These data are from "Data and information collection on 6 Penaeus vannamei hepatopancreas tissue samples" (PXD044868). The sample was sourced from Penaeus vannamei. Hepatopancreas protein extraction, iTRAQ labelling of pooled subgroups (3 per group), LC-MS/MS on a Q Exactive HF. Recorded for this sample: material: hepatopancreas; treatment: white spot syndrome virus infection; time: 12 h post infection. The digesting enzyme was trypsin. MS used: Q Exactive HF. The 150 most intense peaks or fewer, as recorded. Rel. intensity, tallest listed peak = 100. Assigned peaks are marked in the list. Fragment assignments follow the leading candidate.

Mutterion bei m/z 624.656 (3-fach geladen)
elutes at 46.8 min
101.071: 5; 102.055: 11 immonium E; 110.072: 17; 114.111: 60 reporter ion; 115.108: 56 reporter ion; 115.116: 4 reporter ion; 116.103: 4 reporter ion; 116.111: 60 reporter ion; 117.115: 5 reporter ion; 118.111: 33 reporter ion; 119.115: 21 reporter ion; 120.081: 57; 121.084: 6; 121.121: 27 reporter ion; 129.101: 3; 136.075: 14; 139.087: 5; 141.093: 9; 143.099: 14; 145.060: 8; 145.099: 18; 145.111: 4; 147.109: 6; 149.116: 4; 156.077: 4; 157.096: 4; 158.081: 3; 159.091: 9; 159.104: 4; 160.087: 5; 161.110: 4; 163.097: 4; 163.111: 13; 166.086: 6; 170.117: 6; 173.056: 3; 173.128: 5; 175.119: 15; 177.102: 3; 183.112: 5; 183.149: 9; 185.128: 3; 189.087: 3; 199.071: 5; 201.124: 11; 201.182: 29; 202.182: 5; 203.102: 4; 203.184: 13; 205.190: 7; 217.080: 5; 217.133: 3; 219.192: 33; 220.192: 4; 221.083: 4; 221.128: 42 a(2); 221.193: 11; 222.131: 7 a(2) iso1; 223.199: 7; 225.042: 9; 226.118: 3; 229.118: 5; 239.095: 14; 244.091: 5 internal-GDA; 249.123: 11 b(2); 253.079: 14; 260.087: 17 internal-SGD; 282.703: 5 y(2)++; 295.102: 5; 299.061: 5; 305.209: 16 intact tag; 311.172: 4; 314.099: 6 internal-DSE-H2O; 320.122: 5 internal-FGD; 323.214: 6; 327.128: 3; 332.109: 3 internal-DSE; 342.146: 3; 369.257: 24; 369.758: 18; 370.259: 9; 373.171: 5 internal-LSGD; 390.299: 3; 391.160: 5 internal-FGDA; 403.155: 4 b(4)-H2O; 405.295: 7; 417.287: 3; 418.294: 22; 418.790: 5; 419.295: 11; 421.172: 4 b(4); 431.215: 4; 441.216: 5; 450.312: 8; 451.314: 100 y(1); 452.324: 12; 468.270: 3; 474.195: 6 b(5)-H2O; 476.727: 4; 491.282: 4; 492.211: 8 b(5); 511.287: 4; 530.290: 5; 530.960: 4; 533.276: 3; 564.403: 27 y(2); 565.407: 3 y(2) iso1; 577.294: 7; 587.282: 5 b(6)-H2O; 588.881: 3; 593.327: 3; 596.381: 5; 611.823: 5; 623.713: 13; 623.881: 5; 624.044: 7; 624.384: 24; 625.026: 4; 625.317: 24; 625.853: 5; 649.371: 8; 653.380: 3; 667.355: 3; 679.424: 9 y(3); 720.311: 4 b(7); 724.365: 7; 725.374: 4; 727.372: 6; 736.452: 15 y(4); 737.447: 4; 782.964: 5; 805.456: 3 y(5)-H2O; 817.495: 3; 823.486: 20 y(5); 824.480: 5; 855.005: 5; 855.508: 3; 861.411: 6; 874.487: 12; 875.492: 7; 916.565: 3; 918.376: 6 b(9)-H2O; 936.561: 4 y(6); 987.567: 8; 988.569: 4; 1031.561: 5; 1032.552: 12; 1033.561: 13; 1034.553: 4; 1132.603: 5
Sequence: TFGDAIDSELSGDLK[+304.2054], 99%
Modified residues: an iTRAQ 8-plex tag on K15; Matched intensity: 41%; Protein: Annexin (C7M84_020853, A0A3R7QA34); Protein's organism: Penaeus vannamei; Neutral mass: 1870.946 Da; Order not fixed by the main ion series: T1-F2, G3-D4, I6-D7, S8-E9